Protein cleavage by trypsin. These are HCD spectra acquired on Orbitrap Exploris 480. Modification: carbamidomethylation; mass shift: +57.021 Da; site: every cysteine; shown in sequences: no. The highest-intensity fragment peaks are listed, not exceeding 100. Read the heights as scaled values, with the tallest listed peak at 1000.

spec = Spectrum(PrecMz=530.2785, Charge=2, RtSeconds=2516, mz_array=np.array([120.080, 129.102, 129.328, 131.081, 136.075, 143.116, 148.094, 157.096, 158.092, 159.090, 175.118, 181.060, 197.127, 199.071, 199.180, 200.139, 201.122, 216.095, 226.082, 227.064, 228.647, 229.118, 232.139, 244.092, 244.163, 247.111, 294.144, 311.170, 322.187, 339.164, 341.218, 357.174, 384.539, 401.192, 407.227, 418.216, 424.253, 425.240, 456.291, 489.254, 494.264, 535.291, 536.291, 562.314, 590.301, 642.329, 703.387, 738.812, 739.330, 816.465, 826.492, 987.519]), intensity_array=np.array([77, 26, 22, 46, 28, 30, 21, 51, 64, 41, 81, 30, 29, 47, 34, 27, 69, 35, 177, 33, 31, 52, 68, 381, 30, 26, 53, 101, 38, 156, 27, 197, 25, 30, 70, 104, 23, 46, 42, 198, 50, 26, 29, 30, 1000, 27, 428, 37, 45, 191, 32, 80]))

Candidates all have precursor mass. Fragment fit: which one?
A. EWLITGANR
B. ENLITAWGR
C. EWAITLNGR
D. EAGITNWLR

Answer: B
In terms of matched b and y ions, the counts are 1 for A, 9 for B, 2 for C and 1 for D.

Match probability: 0.90
Peak labels:
y1	175.118
y2	232.139
y3	418.216
y4	489.254
y5	590.301
y6	703.387
y7	816.465
b2	244.092
b3	357.174
y1-NH3	158.092
y3-NH3	401.192
b2-H2O	226.082
b2-NH3	227.064
b3-H2O	339.164
a2	216.095
NLI internal	341.218
imm(W)	159.090